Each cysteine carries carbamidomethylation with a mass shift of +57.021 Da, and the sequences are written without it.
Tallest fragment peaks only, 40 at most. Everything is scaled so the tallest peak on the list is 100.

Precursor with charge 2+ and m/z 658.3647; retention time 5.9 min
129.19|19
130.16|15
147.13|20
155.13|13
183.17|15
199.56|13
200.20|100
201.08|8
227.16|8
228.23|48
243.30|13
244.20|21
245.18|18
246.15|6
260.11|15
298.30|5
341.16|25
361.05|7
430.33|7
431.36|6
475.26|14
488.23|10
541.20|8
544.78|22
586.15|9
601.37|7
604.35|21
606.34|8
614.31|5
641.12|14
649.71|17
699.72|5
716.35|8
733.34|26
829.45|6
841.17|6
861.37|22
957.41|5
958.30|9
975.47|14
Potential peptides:
- NLLNKEENTLK | very strong, 99%
Modifications: none; Elemental formula: C56H98N16O20; Theoretical neutral mass: 1314.7143 Da; Error: +0.4 ppm; Matched intensity: 58%; Backbone bonds with an ion: 9 of 10; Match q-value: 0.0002
Explained peaks:
ion	m/z
y1	147.13
y2	260.11
y4	475.26
y5	604.35
y6	733.34
y7	861.37
y8	975.47
y8 2+	488.23
y9 2+	544.78
y10 2+	601.37
b2	228.23
b3	341.16
y6-NH3	716.35
y8-H2O	957.41
a2	200.20

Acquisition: Proteolysis: trypsin. The mass spectrometer used for acquisition was Orbitrap Fusion Lumos. Fragment masses are of low resolution, good to about 0.5 m/z.